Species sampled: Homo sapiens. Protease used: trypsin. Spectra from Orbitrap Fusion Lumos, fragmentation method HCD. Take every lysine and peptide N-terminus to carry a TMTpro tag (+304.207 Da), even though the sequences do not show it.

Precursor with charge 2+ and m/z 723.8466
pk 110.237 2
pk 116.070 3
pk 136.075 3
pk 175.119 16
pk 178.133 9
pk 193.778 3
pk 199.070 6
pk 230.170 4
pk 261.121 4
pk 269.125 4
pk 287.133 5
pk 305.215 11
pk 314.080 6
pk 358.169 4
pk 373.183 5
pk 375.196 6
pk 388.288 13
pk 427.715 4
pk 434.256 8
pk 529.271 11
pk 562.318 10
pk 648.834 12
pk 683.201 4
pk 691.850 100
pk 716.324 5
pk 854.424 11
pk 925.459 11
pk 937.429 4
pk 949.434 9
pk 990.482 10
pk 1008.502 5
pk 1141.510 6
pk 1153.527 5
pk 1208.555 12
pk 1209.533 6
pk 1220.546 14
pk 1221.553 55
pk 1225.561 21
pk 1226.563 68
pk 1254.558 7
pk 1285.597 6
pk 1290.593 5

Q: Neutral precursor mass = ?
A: 1445.679 Da, where the mass equals 2 times (m/z − 1.00728).

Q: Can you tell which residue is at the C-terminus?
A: Arginine, R.

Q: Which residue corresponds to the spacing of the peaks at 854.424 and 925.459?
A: Gap of 71.035 observed, consistent with residue mass 71.037 for alanine (A).

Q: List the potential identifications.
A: EQYEAM(+15.99)AER
Assignment confidence: near certain, 99%

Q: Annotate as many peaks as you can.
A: 691.850 = prec-CH4SO++ | 175.119 = y1+ | 854.424 = b4+ | 925.459 = b5+ | 305.215 = whole tag | 529.271 = y5-CH4SO+ | 562.318 = b2+ | 949.434 = y8-CH4SO+ | 434.256 = b1+ | 1254.558 = b8-H2O+ | 375.196 = y3+ | 287.133 = y2-NH3+ | 1008.502 = b6-CH4SO+ | 358.169 = y3-NH3+ | 136.075 = imm(Y)

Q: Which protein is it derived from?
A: Keratin, type I cytoskeletal 13 (KRT13, P13646), residues 279 to 287.

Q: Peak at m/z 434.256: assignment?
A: m/z 434.256 is assigned as b1+, that is, the first residue (E), charge 1+.